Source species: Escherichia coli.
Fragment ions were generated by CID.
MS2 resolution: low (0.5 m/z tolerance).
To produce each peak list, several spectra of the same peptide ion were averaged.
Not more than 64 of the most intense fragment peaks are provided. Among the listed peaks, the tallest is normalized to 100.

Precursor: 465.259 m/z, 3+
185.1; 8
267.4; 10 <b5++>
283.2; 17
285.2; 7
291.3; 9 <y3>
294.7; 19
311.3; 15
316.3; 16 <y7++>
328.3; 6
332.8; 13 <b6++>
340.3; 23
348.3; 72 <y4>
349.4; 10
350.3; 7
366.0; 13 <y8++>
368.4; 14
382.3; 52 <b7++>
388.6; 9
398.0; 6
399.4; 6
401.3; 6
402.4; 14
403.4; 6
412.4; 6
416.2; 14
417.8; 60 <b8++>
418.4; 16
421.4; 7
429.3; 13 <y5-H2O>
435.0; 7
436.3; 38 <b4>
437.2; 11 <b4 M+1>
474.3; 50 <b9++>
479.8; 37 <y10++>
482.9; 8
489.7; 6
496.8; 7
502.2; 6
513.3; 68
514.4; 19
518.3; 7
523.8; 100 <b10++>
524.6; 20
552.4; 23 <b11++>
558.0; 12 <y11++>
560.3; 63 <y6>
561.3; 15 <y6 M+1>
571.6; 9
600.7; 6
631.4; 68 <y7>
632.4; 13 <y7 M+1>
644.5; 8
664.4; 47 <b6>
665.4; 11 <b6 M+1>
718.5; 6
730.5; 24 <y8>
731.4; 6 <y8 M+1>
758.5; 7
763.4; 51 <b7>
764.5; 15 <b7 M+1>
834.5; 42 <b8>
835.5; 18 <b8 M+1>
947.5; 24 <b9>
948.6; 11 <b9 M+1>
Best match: E[Glu->pyro-Glu]PARPMVAIVGGSK
ID confidence: 99%
Calculated monoisotopic mass: 1392.7548 Da
Backbone bonds with an ion: 9 of 13
Residues the ladder does not order: E1-A3, G12-K14